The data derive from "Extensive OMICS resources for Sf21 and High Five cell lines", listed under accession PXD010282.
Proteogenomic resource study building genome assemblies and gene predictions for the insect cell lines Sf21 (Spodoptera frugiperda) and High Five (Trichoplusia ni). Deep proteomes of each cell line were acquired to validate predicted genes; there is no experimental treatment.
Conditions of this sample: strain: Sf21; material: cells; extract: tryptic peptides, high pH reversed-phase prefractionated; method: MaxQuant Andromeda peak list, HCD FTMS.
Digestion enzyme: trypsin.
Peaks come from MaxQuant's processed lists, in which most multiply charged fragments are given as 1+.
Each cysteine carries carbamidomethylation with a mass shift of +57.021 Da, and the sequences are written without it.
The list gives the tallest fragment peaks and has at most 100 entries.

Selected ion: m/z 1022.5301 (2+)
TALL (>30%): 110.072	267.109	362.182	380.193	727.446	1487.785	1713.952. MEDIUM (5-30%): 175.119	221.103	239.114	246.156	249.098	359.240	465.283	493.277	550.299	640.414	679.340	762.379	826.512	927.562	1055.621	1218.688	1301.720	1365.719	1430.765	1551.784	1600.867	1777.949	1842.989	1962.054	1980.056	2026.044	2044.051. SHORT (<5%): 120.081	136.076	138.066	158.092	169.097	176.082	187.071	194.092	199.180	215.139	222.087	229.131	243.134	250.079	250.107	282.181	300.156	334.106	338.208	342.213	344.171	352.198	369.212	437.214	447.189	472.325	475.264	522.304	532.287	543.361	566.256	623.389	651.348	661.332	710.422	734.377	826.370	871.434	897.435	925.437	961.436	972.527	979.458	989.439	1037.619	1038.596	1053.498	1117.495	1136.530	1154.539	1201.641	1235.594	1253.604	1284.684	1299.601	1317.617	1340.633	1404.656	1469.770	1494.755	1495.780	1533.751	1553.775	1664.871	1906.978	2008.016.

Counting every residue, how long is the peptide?
It has 18 residues.

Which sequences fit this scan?
  HELLGEM(+15.99)YQTVSPALIAR [99%]

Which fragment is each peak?
110.072,immonium H
136.076,immonium Y
158.092,y1-NH3
169.097,internal PA
175.119,y1
187.071,internal GE
215.139,internal EL-CO
229.131,y2-NH3
239.114,a2
243.134,internal EL
246.156,y2
249.098,b2-H2O
267.109,b2
282.181,internal PAL
300.156,internal LGE
334.106,internal GEM(+15.99)
342.213,y3-NH3
352.198,a3
359.240,y3
362.182,b3-H2O
369.212,internal SPAL
380.193,b3
447.189,internal LGEM(+15.99)
465.283,a4
472.325,y4
475.264,b4-H2O
493.277,b4
522.304,a5
532.287,b5-H2O
543.361,y5
550.299,b5
623.389,y6-NH3
640.414,y6
651.348,a6
661.332,b6-H2O
679.340,b6
710.422,y7-NH3
727.446,y7
762.379,b7-CH4SO
826.370,b7
826.512,y8
925.437,b8-CH4SO
927.562,y9
989.439,b8
1037.619,y10-H2O
1038.596,y10-NH3
1053.498,b9-CH4SO
1055.621,y10
1117.495,b9
1218.688,y11
1299.601,b11-H2O
1301.720,y12-CH4SO
1317.617,b11
1365.719,y12
1404.656,b12
1430.765,y13-CH4SO
1487.785,y14-CH4SO
1494.755,y13
1551.784,y14
1600.867,y15-CH4SO
1664.871,y15
1713.952,y16-CH4SO
1777.949,y16
1842.989,y17-CH4SO
1906.978,y17
2044.051,prec

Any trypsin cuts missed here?
Missed sites: 0.

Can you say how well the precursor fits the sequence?
Using the theoretical m/z of 1022.5302, one obtains an error of -0.1 ppm.